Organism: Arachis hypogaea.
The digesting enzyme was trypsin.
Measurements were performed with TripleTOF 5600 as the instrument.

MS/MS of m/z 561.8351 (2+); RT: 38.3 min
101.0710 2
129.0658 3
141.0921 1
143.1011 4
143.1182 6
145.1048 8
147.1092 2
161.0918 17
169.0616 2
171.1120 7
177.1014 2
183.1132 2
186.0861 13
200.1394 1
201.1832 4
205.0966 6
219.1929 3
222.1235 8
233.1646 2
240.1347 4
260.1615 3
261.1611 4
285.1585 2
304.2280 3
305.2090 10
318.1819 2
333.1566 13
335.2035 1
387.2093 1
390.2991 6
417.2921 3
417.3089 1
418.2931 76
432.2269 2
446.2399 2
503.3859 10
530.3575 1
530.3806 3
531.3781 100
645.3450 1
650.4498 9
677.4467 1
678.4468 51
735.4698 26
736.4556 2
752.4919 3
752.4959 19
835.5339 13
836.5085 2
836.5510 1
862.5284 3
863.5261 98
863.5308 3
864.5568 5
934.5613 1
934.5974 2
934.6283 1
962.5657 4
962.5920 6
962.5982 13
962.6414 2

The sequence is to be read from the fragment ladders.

The uncharged mass of the precursor at m/z 561.8351 (2+) is 1121.656 Da.

The b series goes from the N-terminus, and its starting value is a proton (1.007):
b1 418.2931: +417.2858 = L/I with the terminal +304.21
b2 531.3781: +113.0850 = L/I
b3 678.4468: +147.0687 = F
b4 735.4698: +57.0230 = G
b5 863.5308: +128.0610 = Q
b6 962.5982: +99.0674 = V
From the final b ion to the whole peptide (MH+ minus water): 142.05 = a gap of unknown composition

These steps get as far as [+304.2054]-LLFGQV<142.05>, leaving the gaps open. Leu and Ile weigh the same, so both are written L.

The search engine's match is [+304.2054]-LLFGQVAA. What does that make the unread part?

Gap 142.05 -> AA (142.074)
Whole peptide: calculated 1121.675 Da, measured 1121.656.

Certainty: firm
Fragment assignments: b2 531.38, b1 418.29, b3 678.45, b4 735.47, y2 161.09, b6 962.60, int FGQ 333.16, int GQ 186.09, a5 835.53, tag ion 305.21, a2 503.39, a3 650.45, int VA 171.11, int FG 205.10, a1 390.30, int VA-CO 143.12, int LF 261.16, b5 863.53, y3 260.16, immonium Q 101.07, int LF-CO 233.16, int LFGQ 446.24, int FGQV 432.23, a6 934.60, int LFG 318.18, int GQV 285.16, int FG-CO 177.10, a5 13C 836.55